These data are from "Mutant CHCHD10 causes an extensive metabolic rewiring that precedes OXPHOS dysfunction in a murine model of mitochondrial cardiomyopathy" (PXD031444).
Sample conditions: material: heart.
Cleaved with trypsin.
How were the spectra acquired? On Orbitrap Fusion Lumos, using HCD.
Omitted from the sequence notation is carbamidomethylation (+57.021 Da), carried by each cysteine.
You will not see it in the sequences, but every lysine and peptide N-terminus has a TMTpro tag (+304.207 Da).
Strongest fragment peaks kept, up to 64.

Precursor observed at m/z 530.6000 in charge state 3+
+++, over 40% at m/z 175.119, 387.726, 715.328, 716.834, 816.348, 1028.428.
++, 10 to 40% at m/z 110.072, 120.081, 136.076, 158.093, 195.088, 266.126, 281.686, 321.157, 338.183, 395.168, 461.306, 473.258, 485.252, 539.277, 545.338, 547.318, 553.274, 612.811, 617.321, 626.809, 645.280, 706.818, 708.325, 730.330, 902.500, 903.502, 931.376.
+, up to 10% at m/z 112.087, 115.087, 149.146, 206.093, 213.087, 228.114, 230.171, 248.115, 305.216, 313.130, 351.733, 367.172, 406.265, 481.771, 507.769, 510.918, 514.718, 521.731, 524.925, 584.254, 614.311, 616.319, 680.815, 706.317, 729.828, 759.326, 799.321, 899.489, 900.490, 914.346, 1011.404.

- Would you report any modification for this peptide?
  None.

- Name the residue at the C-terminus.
  That is arginine (R).

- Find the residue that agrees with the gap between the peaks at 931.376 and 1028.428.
  Delta = 97.052; match: proline (P) (residue mass 97.053).

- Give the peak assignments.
  y1 at 175.119, y2 at 338.183, y3 at 485.252, y4 at 645.280, y5 at 759.326, y6 at 816.348, y7 at 931.376, y8 at 1028.428, y8^2 at 514.718, b1 at 406.265, b2^2 at 281.686, b4^2 at 387.726, b6^2 at 473.258, b7^2 at 553.274, b8^2 at 626.809, y1-NH3 at 158.093, y2-NH3 at 321.157, y6-NH3 at 799.321, y7-NH3 at 914.346, y8-NH3 at 1011.404, y9-NH3^2 at 584.254, b2-NH3 at 545.338, p-NH3^3 at 524.925, int PD at 213.087, immonium R-NH3 at 112.087, immonium F at 120.081, immonium Y at 136.076, intact tag at 305.216

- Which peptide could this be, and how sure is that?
  TRPDGNCFYR
Reliability: 0.99

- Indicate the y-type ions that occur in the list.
  y1, y2, y3, y4, y5, y6, y7 and y8.

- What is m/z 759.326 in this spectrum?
  Peak at m/z 759.326, assigned y5: the last 5 residues (NCFYR), charge 1+.